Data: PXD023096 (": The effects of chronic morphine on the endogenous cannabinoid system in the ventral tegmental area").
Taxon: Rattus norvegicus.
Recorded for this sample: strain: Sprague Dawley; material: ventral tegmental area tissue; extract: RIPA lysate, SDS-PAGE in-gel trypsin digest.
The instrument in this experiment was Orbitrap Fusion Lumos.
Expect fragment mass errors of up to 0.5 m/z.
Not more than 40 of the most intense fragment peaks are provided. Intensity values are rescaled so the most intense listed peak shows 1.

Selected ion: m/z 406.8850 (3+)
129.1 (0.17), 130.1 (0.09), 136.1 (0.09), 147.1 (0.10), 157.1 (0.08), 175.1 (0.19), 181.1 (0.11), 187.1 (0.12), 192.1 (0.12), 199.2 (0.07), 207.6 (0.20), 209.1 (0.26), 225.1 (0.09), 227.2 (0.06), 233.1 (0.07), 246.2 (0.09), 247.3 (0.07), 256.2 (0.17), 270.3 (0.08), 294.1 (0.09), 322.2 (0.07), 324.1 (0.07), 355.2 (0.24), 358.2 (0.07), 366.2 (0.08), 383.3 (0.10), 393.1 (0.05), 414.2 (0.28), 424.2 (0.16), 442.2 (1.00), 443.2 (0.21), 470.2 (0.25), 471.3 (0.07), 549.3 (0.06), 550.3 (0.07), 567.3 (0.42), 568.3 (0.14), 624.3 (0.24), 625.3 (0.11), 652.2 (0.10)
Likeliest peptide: (-17.03)-QSRSPLPSHAR
Confidence: 0.99
Could also be: none found
Elemental formula: C51H83N19O16 | Precursor mass error: +5.5 ppm | Matched intensity: 60% | Cleavages seen: 9 of 10 | Protein: Myelin basic protein (Mbp, P02688) | Position in protein: 65-75 | Measured neutral mass: 1217.633 Da | Stretches of unproven order: Q1-S2
Interpreted peaks:
129.1 (0.17) ?, 130.1 (0.09) ?, 136.1 (0.09) ?, 147.1 (0.10) ?, 157.1 (0.08) y1-H2O, 175.1 (0.19) y1, 181.1 (0.11) b2-H2O, 187.1 (0.12) ?, 192.1 (0.12) y3^2+, 199.2 (0.07) b2, 207.6 (0.20) ?, 209.1 (0.26) ?, 225.1 (0.09) ?, 227.2 (0.06) ?, 233.1 (0.07) ?, 246.2 (0.09) y2, 247.3 (0.07) ?, 256.2 (0.17) ?, 270.3 (0.08) b5^2+, 294.1 (0.09) ?, 322.2 (0.07) ?, 324.1 (0.07) ?, 355.2 (0.24) b3, 358.2 (0.07) ?, 366.2 (0.08) ?, 383.3 (0.10) y3, 393.1 (0.05) ?, 414.2 (0.28) a4, 424.2 (0.16) ?, 442.2 (1.00) b4, 443.2 (0.21) b4 isotope, 470.2 (0.25) y4, 471.3 (0.07) y4 isotope, 549.3 (0.06) y5-H2O, 550.3 (0.07) y5-NH3, 567.3 (0.42) y5, 568.3 (0.14) y5 isotope, 624.3 (0.24) ?, 625.3 (0.11) ?, 652.2 (0.10) b6